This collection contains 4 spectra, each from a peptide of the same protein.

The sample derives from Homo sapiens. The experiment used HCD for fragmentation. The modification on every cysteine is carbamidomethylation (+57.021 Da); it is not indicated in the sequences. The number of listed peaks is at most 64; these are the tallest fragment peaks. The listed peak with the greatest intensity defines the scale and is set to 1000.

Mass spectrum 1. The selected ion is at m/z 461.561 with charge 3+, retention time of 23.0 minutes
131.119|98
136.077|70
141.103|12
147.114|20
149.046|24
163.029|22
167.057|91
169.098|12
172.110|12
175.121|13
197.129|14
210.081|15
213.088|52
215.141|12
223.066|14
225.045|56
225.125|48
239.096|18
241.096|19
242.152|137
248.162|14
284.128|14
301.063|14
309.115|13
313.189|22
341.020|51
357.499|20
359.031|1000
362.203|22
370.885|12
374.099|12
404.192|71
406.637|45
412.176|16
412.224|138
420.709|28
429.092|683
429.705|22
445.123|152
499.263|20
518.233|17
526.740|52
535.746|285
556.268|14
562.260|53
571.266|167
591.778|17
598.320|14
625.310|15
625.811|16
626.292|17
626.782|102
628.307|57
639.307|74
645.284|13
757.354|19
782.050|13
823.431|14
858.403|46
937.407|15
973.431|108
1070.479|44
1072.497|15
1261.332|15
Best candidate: LQAPDTEEHNTK
Est. probability: 99%
Ions assigned:
y(1) 147.114
b(2)-17 225.125
b(2) 242.152
y(2) 248.162
internal-APD 284.128
b(3) 313.189
y(9)^3 357.499
y(3) 362.203
y(7)^2 429.705
y(4) 499.263
y(9)-18^2 526.740
y(9)^2 535.746
y(10)-18^2 562.260
y(10)^2 571.266
y(11)-18^2 626.292
y(11)-17^2 626.782
y(5) 628.307
y(6) 757.354
y(7) 858.403
y(8) 973.431
y(9) 1070.479

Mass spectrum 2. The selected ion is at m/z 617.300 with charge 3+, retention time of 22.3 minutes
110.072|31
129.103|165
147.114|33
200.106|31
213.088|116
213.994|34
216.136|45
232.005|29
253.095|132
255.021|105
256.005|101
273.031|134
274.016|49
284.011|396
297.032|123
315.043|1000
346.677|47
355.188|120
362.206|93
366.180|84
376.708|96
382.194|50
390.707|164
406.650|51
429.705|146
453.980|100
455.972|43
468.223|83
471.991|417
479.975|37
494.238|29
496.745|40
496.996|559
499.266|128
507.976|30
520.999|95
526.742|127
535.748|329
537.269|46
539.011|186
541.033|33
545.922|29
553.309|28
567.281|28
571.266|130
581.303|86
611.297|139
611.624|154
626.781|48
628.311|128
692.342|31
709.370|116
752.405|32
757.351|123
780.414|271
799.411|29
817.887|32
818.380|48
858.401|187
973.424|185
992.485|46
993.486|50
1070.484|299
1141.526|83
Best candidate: SKDHLQAPDTEEHNTK
Est. probability: 99%
Ions assigned:
imm(H) 110.072
y(1)-18 129.103
y(1) 147.114
internal-QA 200.106
internal-PD 213.088
b(2) 216.136
internal-DH 253.095
b(6)-17^2 346.677
b(6)^2 355.188
y(3) 362.206
internal-DHL 366.180
b(7)-17^2 382.194
b(7)^2 390.707
y(7)^2 429.705
b(4) 468.223
internal-DHLQ 494.238
b(9)^2 496.745
y(4) 499.266
y(9)-18^2 526.742
y(9)^2 535.748
y(10)^2 571.266
b(5) 581.303
p-18^3 611.297
p-17^3 611.624
y(11)-17^2 626.781
y(5) 628.311
b(6)-17 692.342
b(6) 709.370
y(6) 757.351
b(7) 780.414
y(14)^2 817.887
y(7) 858.401
y(8) 973.424
b(9) 992.485
b(9) M+1 993.486
y(9) 1070.484
y(10) 1141.526

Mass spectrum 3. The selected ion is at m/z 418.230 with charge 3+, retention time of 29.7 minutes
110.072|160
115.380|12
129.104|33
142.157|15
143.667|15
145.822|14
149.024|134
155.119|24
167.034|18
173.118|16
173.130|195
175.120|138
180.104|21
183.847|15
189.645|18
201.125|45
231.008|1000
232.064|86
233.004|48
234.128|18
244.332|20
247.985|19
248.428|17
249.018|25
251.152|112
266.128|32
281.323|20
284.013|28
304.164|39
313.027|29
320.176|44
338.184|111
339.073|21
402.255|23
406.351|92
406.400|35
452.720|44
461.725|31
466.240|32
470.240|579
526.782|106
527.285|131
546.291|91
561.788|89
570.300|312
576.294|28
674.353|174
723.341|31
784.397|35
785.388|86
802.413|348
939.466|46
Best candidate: LSLHQQEIER
Est. probability: 99%
Ions assigned:
imm(H) 110.072
a(2) 173.130
y(1) 175.120
b(2) 201.125
internal-LH 251.152
internal-HQ 266.128
y(2) 304.164
internal-SLH-18 320.176
internal-SLH 338.184
y(7)-17^2 461.725
y(7)^2 470.240
y(8)^2 526.782
y(8)^2 M+1 527.285
y(4) 546.291
y(9)-17^2 561.788
y(9)^2 570.300
y(5) 674.353
y(6)-18 784.397
y(6)-17 785.388
y(6) 802.413
y(7) 939.466

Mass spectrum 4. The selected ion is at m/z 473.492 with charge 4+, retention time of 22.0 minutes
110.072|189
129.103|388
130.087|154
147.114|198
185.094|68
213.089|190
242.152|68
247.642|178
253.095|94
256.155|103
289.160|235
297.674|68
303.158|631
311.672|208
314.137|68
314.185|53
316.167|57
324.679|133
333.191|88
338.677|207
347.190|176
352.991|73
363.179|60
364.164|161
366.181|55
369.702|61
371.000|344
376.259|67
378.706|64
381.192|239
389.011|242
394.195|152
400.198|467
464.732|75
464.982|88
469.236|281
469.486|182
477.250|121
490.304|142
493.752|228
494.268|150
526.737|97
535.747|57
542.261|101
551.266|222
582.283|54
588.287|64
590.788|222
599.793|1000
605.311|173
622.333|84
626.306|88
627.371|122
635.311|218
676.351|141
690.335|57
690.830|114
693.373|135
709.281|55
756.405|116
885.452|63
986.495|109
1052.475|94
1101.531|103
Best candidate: KDHLQAPDTEEHNTKK
Est. probability: 99%
Ions assigned:
imm(H) 110.072
y(1)-18 129.103
y(1)-17 130.087
y(1) 147.114
internal-PD-28 185.094
internal-PD 213.089
internal-LQ 242.152
b(4)^2 247.642
internal-DH 253.095
b(5)-17^2 303.158
b(5)^2 311.672
internal-PDT 314.137
y(5)^2 314.185
b(6)-17^2 338.677
b(6)^2 347.190
b(3)-18 363.179
b(3)-17 364.164
internal-DHL 366.181
y(6)-18^2 369.702
y(3) 376.259
y(6)^2 378.706
b(3) 381.192
y(10)^3 400.198
p-17^4 469.236
p-17^4 M+1 469.486
b(4)-17 477.250
y(4) 490.304
y(8)^2 493.752
y(9)-18^2 542.261
y(9)^2 551.266
b(15)^3 582.283
y(15)^3 588.287
y(10)-18^2 590.788
y(10)^2 599.793
b(5)-17 605.311
b(5) 622.333
y(11)-18^2 626.306
y(11)^2 635.311
b(6)-17 676.351
y(12)-18^2 690.335
y(12)-17^2 690.830
b(6) 693.373
internal-PDTEEH 709.281
y(6) 756.405
y(7) 885.452
y(8) 986.495
y(9) 1101.531

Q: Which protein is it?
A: Dynein axonemal assembly factor 11 (DNAAF11, Q86X45).

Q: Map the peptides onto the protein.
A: LSLHQQEIER (26-35), SKDHLQAPDTEEHNTK (223-238), KDHLQAPDTEEHNTKK (224-239), LQAPDTEEHNTK (227-238).

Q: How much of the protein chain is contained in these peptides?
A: Residues covered: 27; residues in the protein: 466; coverage: 6%.